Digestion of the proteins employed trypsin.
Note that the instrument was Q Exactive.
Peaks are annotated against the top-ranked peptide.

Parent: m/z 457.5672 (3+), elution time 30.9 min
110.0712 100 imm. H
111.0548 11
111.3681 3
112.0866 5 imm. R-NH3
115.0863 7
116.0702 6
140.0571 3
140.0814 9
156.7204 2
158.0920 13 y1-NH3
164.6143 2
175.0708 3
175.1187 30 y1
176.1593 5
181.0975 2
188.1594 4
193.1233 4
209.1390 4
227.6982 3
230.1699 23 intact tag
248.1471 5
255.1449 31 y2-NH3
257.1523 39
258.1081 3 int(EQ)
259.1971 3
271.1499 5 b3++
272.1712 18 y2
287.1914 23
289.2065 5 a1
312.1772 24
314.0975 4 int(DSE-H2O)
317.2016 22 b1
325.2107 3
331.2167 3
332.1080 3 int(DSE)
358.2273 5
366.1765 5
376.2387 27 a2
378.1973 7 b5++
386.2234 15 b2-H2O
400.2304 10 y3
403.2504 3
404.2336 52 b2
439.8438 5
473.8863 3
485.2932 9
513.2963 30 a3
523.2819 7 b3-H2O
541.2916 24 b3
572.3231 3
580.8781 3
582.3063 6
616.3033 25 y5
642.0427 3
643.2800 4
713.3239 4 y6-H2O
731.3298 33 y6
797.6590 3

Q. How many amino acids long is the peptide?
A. The peptide is 10 residues long.

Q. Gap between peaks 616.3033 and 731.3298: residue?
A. The peaks are 115.0265 apart, matching aspartate (D) with residue mass 115.0269.

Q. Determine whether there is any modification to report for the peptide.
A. Yes (a TMT 6/10/11-plex tag on the N-terminus).

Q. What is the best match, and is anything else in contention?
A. [+229.1629]-SSHVDSEQPR
ID confidence: 99%

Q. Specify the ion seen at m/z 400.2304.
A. The ion observed at m/z 400.2304 is y3. It represents the last 3 residues (QPR), charge 1+.

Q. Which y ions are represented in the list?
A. y1, y2, y3, y5 and y6.

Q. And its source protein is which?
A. MRN complex-interacting protein (MRNIP, Q6NTE8), residues 239 to 248.

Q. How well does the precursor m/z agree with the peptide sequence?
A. Error +0.6 ppm vs. calculated m/z 457.5669.